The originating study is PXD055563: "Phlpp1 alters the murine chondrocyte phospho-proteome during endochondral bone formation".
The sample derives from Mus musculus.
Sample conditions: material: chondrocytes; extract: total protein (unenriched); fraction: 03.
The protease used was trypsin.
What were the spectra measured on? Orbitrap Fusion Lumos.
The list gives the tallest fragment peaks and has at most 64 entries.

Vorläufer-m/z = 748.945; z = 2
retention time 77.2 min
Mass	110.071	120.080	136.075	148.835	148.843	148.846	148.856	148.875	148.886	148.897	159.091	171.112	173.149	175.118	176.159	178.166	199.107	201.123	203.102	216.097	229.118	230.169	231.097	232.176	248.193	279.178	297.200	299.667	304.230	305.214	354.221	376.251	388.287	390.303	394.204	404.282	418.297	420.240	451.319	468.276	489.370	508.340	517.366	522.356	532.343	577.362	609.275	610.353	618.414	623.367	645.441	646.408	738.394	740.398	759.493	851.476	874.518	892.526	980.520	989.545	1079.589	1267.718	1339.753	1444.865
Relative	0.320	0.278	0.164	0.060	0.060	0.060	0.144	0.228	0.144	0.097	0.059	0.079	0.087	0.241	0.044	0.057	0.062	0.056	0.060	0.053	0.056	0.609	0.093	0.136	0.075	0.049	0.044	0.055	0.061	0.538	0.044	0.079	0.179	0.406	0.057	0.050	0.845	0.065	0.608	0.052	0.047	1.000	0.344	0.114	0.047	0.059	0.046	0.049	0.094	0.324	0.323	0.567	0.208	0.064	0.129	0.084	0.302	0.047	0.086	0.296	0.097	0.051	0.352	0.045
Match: [+304.2071]-IYHRDGK[+304.2071]
Est. probability: 0.75
Annotated peaks:
110.071: imm(H)
136.075: imm(Y)
305.214: cleaved tag
390.303: a1
418.297: b1
451.319: y1
508.340: y2
623.367: y3
874.518: b4
989.545: b5
1079.589: y6